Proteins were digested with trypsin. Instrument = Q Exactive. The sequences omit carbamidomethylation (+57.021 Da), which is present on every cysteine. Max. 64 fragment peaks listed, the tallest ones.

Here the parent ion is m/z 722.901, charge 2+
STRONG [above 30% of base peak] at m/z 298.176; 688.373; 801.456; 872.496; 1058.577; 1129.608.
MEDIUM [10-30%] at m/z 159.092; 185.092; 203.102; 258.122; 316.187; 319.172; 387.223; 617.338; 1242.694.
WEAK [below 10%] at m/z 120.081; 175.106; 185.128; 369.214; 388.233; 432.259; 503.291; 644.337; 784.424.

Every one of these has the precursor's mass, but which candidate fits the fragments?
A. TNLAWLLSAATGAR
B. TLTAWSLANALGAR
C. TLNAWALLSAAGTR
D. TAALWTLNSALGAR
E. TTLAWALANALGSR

Option E, TTLAWALANALGSR.

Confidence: 0.99
Peak labels: 159.092 -> imm W, 175.106 -> a2, 185.092 -> b2-H2O, 185.128 -> int LA, 203.102 -> b2, 258.122 -> int AW, 298.176 -> b3-H2O, 316.187 -> b3, 319.172 -> y3, 369.214 -> b4-H2O, 387.223 -> b4, 432.259 -> y4, 503.291 -> y5, 617.338 -> y6, 644.337 -> b6, 688.373 -> y7, 784.424 -> y8-NH3, 801.456 -> y8, 872.496 -> y9, 1058.577 -> y10, 1129.608 -> y11, 1242.694 -> y12